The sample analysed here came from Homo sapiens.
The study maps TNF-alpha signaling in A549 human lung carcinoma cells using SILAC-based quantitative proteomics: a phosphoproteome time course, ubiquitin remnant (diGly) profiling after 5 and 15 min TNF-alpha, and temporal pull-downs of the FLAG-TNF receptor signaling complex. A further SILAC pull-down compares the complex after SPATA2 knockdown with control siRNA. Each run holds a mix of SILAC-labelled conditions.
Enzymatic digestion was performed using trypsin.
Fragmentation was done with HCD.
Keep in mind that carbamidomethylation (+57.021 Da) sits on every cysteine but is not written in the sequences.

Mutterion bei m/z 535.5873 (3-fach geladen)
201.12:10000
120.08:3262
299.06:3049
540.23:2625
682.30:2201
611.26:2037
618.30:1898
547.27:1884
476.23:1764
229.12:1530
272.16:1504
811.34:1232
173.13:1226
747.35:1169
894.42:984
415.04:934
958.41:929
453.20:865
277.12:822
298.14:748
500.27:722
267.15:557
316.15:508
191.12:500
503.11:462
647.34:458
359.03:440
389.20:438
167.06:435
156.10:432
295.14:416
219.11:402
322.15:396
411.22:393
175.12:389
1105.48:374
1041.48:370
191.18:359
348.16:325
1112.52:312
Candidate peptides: {"DISLAFFEAASMM(ox)R": 0.90, "DISLAFFEAASM(ox)MR": 0.05}
Localization is not certain.
Monoisotopic mass: 1603.7375 Da
Precursor error: +1.6 ppm
Bond coverage: 11 of 13
Protein match: Tyrosine-protein kinase JAK1 (JAK1, P23458)
Protein positions: 630-643
Organism: Homo sapiens
Stretches of unproven order: D1-I2, L4-A5
Fragment assignments (first sequence):
201.12:10000 <a2>
120.08:3262 <imm F>
299.06:3049 <unknown>
540.23:2625 <y4>
682.30:2201 <y6>
611.26:2037 <y5>
618.30:1898 <y6-CH4SO>
547.27:1884 <y5-CH4SO>
476.23:1764 <y4-CH4SO>
229.12:1530 <b2>
272.16:1504 <SLA internal>
811.34:1232 <y7>
173.13:1226 <unknown>
747.35:1169 <y7-CH4SO>
894.42:984 <y8-CH4SO>
415.04:934 <unknown>
958.41:929 <y8>
453.20:865 <y3>
277.12:822 <FE internal>
298.14:748 <b3-H2O>
500.27:722 <b5>
267.15:557 <FF-CO internal>
316.15:508 <b3>
191.12:500 <AF-CO internal>
503.11:462 <unknown>
647.34:458 <b6>
359.03:440 <unknown>
389.20:438 <y3-CH4SO>
167.06:435 <unknown>
156.10:432 <unknown>
295.14:416 <FF internal>
219.11:402 <AF internal>
322.15:396 <y2>
411.22:393 <b4-H2O>
175.12:389 <y1>
1105.48:374 <y9>
1041.48:370 <y9-CH4SO>
191.18:359 <unknown>
348.16:325 <FEA internal>
1112.52:312 <y10-CH4SO>